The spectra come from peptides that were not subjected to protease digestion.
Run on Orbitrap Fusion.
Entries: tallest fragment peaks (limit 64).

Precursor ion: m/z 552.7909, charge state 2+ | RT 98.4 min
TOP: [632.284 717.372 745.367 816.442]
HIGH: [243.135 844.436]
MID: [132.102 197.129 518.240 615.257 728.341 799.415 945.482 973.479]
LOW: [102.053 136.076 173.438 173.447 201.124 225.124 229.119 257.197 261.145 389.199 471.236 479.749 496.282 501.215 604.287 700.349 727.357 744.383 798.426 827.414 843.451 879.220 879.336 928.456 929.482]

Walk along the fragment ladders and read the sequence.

With m/z 552.7909 and charge 2+, the precursor has a neutral mass of 1103.567 Da.

b ions in order from the N-terminus, measured from a proton (1.007):
b? 389.199: +388.192 = a gap that this step does not resolve
b? 518.240: +129.041 = E
b? 632.284: +114.044 = N
b? 745.367: +113.083 = L/I
b? 844.436: +99.069 = V
b? 973.479: +129.043 = E
From the last b ion to the whole peptide (MH+ - H2O): 113.08 = L/I

These steps get as far as <388.192>ENLVEL, leaving the gaps open. L stands for leucine or isoleucine, which have the same mass.

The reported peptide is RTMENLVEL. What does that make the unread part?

The gap of 388.192 is RTM, calculated 388.189.
The whole peptide comes to 1103.564 Da, against 1103.567 measured.

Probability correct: 0.99
Peaks accounted for: [(132.102, "y1"), (261.145, "y2"), (389.199, "b3"), (518.240, "b4"), (632.284, "b5"), (745.367, "b6"), (844.436, "b7"), (973.479, "b8"), (243.135, "y2-H2O"), (501.215, "b4-NH3"), (615.257, "b5-NH3"), (727.357, "b6-H2O"), (728.341, "b6-NH3"), (827.414, "b7-NH3"), (604.287, "a5"), (717.372, "a6"), (816.442, "a7"), (945.482, "a8"), (201.124, "internal VE-CO"), (229.119, "internal VE")]